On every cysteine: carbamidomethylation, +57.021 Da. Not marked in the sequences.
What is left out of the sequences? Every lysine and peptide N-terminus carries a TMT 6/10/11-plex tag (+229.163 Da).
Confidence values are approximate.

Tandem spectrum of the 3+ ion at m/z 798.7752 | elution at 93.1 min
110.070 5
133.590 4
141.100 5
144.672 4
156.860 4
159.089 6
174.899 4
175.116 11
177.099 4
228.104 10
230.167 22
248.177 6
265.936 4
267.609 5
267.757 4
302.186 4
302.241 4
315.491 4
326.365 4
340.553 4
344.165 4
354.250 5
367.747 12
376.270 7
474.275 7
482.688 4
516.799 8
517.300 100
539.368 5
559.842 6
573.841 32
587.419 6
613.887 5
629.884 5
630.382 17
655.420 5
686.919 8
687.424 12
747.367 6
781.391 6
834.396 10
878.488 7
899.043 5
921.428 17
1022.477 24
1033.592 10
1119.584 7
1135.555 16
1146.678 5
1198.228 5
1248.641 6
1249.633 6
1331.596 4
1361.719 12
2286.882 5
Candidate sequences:
1. KFPSDLLLTSSSGELWR, probability 99%
Monoisotopic mass: 2393.3360 Da
Error: -13.5 ppm
Matched intensity: 66%
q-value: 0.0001
Protein: Cytosolic arginine sensor for mTORC1 subunit 1 (Castor1, Q9CWQ8)
Taxon: Mus musculus
Residues the ladder does not order: P3-D5, S12-E14, L15-W16
Fragment annotation:
mz,ion
159.089,immonium W
175.116,y1
230.167,cleaved tag
344.165,y2-NH3
367.747,b2++
474.275,y3
517.300,b5++
573.841,b6++
587.419,b1
630.382,b7++
686.919,b8++
687.424,b8++ isotope
747.367,y6
834.396,y7
921.428,y8
1022.477,y9
1033.592,b5
1135.555,y10
1146.678,b6
1248.641,y11
1361.719,y12

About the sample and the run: The biological source of the sample is Mus musculus. Conditions of this sample: run type: fraction series; material: striatum; mixed conditions: vehicle + L-dopa and sitagliptin + L-dopa; fraction: fraction 01. Digestion was done with trypsin. Fragment spectra were generated by HCD and measured on Orbitrap Exploris 240.